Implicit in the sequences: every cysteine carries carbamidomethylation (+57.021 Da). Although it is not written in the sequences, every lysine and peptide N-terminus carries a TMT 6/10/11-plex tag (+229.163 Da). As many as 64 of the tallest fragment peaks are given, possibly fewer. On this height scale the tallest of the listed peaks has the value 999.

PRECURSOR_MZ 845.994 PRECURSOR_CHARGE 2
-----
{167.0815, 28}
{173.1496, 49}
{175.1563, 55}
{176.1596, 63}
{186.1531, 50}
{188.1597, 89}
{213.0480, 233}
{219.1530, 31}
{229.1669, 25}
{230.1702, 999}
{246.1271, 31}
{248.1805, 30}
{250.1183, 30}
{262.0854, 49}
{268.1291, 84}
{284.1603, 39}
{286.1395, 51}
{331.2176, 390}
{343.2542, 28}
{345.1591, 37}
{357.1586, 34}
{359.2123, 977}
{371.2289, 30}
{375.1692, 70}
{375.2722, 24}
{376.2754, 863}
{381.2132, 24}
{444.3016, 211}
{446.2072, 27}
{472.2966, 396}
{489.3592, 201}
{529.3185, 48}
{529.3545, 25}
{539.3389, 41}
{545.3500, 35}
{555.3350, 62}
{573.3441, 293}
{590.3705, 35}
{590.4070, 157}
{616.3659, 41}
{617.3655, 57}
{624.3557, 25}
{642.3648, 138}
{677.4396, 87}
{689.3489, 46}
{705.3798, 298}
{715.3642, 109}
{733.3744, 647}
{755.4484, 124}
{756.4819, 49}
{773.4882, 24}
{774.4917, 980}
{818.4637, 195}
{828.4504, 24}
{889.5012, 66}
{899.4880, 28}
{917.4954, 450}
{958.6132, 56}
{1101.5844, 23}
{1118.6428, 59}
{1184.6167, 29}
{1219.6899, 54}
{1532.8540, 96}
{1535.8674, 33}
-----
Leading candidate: EITCLAPSTIK
Confidence in the match: 0.99
Mods: only the fixed ones | Cleavages seen: 9 of 10 | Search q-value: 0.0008 | Order taken from the database: L5-A6
Annotated peaks:
-----
{167.0815, 28} <none>
{173.1496, 49} <none>
{175.1563, 55} <none>
{176.1596, 63} <none>
{186.1531, 50} <none>
{188.1597, 89} <none>
{213.0480, 233} <none>
{219.1530, 31} <none>
{229.1669, 25} <none>
{230.1702, 999} <whole tag>
{246.1271, 31} <none>
{248.1805, 30} <none>
{250.1183, 30} <none>
{262.0854, 49} <internal-TC>
{268.1291, 84} <internal-PST-H2O>
{284.1603, 39} <none>
{286.1395, 51} <internal-PST>
{331.2176, 390} <a1>
{343.2542, 28} <none>
{345.1591, 37} <internal-CLA>
{357.1586, 34} <internal-ITC-H2O>
{359.2123, 977} <b1>
{371.2289, 30} <none>
{375.1692, 70} <internal-ITC>
{375.2722, 24} <none>
{376.2754, 863} <y1>
{381.2132, 24} <none>
{444.3016, 211} <a2>
{446.2072, 27} <internal-TCLA>
{472.2966, 396} <b2>
{489.3592, 201} <y2>
{529.3185, 48} <none>
{529.3545, 25} <none>
{539.3389, 41} <none>
{545.3500, 35} <a3>
{555.3350, 62} <b3-H2O>
{573.3441, 293} <b3>
{590.3705, 35} <none>
{590.4070, 157} <y3>
{616.3659, 41} <none>
{617.3655, 57} <none>
{624.3557, 25} <none>
{642.3648, 138} <none>
{677.4396, 87} <y4>
{689.3489, 46} <none>
{705.3798, 298} <a4>
{715.3642, 109} <b4-H2O>
{733.3744, 647} <b4>
{755.4484, 124} <none>
{756.4819, 49} <y5-H2O>
{773.4882, 24} <none>
{774.4917, 980} <y5>
{818.4637, 195} <none>
{828.4504, 24} <b5-H2O>
{889.5012, 66} <a6>
{899.4880, 28} <b6-H2O>
{917.4954, 450} <b6>
{958.6132, 56} <y7>
{1101.5844, 23} <b8>
{1118.6428, 59} <y8>
{1184.6167, 29} <b9-H2O>
{1219.6899, 54} <y9>
{1532.8540, 96} <none>
{1535.8674, 33} <none>
-----

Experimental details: Digested with trypsin. For these measurements the instrument was Q Exactive HF. These are deconvoluted peaks, so an ion of higher charge, the precursor included, can appear at its 1+ m/z.